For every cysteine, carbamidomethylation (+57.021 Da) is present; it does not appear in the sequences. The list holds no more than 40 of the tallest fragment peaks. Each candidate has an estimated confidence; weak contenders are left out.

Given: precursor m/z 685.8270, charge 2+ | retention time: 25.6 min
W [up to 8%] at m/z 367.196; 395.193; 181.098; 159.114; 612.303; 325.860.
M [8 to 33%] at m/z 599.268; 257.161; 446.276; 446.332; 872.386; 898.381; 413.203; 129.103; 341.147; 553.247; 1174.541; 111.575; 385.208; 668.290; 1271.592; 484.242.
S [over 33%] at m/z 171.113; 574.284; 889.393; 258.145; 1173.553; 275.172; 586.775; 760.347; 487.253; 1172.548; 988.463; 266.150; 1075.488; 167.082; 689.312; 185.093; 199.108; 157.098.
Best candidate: PTPSVEADSPDQK (0.99)
Calculated monoisotopic mass: 1369.6361 Da
Source protein: GRAM domain-containing protein 2B (GRAMD2B, Q96HH9)
Residues: 50-62
Neutral mass: 1369.639 Da
Residues the ladder does not order: P1-T2, P10-D11, Q12-K13
Assigned peaks:
mz,ion
129.103,y1-H2O
157.098,int. PS-CO
167.082,int. PS-H2O
171.113,a2
181.098,b2-H2O
185.093,int. PS
199.108,b2
257.161,y2-H2O
258.145,y2-NH3
275.172,y2
341.147,int. PDQ
385.208,int. TPSV
413.203,int. PSVE
484.242,int. PSVEA
487.253,y4
574.284,y5
586.775,y11++
599.268,int. PSVEAD
689.312,y6
760.347,y7
889.393,y8
988.463,y9
1075.488,y10
1172.548,y11
1173.553,y11 isotope

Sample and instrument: The analysed material came from Homo sapiens. Peptide fragmentation: HCD.